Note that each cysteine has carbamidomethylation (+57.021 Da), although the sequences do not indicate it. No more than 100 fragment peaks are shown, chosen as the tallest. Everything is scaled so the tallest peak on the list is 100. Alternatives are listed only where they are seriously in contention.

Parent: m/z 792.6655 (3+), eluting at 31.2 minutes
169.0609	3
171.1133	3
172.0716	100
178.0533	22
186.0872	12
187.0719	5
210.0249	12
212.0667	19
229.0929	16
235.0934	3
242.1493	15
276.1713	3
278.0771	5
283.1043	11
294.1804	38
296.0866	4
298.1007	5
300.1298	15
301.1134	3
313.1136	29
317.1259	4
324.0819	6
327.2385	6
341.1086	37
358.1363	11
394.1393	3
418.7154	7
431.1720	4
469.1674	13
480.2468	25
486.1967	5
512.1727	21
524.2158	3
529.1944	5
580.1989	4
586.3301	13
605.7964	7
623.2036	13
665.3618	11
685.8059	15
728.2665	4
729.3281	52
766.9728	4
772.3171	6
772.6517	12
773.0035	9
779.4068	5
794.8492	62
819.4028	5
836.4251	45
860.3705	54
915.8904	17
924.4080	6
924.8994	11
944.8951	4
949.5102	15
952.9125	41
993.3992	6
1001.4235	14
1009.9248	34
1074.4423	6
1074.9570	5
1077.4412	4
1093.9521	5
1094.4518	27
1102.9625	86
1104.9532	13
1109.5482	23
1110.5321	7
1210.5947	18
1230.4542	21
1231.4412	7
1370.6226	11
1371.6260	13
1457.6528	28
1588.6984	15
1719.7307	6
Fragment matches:
ion	m/z
y_2	294.1804
y_4	480.2468
y_6	665.3618
y_7	779.4068
y_8	836.4251
y_8^2	418.7154
y_9	949.5102
y_10	1109.5482
y_11	1210.5947
y_11^2	605.7964
y_12	1370.6226
y_12^2	685.8059
y_13	1457.6528
y_13^2	729.3281
y_14	1588.6984
y_14^2	794.8492
y_15	1719.7307
y_15^2	860.3705
y_16^2	924.4080
y_17^2	952.9125
y_18^2	1009.9248
y_19^2	1074.4423
y_20^2	1102.9625
b_1	172.0716
b_2	229.0929
b_3	358.1363
b_5	529.1944
y_2-H2O	276.1713
y_8-NH3	819.4028
y_16-NH3^2	915.8904
y_18-NH3^2	1001.4235
y_20-H2O^2	1093.9521
y_20-NH3^2	1094.4518
b_2-NH3	212.0667
b_3-NH3	341.1086
b_5-NH3	512.1727
GE-H2O internal	169.0609
LG internal	171.1133
GQ internal	186.0872
GE internal	187.0719
GEN-H2O internal	283.1043
NGQ internal	300.1298
GEN internal	301.1134
GQM internal	317.1259
NGQM internal	431.1720
y_12 isotope	1371.6260
Possible sequences:
#1 (+43.01)-QGENGQMMSCTCLGNGKGEFK (moderate)
Measured neutral mass: 2374.975 Da

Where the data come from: The sample was taken from Homo sapiens. The study asks whether fibronectin fibril formation starts with an enzyme-dependent step before force transmission, namely fibronectin oxidation by lysyl oxidase family members. Mass spectrometry was used to detect oxidation of lysine residues on fibronectin. The proteins were cleaved with trypsin. The method of fragmentation was HCD.